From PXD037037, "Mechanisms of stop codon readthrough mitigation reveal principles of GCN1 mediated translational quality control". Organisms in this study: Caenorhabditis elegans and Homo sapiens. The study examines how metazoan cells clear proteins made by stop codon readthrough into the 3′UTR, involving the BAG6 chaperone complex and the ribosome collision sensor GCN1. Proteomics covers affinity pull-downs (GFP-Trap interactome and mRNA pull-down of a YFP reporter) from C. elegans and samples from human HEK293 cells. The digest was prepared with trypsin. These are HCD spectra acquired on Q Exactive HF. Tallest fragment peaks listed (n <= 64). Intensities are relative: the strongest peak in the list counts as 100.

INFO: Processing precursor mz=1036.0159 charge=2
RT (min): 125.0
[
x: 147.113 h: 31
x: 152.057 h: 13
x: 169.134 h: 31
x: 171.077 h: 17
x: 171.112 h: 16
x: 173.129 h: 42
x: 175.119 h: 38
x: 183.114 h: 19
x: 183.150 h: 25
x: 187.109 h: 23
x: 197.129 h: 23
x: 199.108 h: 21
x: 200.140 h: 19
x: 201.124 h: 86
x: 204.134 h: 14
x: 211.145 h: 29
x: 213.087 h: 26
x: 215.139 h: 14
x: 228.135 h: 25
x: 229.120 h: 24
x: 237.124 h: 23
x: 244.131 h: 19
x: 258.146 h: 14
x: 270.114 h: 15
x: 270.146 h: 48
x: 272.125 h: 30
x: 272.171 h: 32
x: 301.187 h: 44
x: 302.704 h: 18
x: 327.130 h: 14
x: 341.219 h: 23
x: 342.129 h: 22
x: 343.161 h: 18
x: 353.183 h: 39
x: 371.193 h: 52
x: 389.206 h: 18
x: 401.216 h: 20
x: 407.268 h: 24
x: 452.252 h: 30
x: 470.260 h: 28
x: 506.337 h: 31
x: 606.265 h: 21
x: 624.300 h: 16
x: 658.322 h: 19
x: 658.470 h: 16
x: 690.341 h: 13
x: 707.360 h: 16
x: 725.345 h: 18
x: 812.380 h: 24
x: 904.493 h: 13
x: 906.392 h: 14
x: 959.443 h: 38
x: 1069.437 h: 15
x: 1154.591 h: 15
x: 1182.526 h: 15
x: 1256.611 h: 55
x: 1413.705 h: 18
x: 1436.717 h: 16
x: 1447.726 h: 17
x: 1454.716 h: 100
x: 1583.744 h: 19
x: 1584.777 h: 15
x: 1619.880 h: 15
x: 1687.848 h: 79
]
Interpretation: TVTSVEPTPTVFSTSFQDK - 98%
Mods: none
Molecular formula: C92H143N21O33
Calculated monoisotopic mass: 2070.0157 Da
Mass error: +0.7 ppm
Bonds covered: 10 of 18
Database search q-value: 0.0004
Protein's organism: Caenorhabditis elegans
Neutral mass: 2070.017 Da
Order taken from the database: T1-V2, T3-S4, P7-T8, P9-V11, S15-D18
Identified fragments: 147.113 y1; 173.129 a2; 183.114 b2-H2O; 201.124 b2; 244.131 y2-H2O; 371.193 b4-H2O; 389.206 b4; 470.260 b5-H2O; 624.300 y5; 725.345 y6; 812.380 y7; 959.443 y8; 1256.611 y11; 1436.717 y13-H2O; 1447.726 b14; 1454.716 y13; 1583.744 y14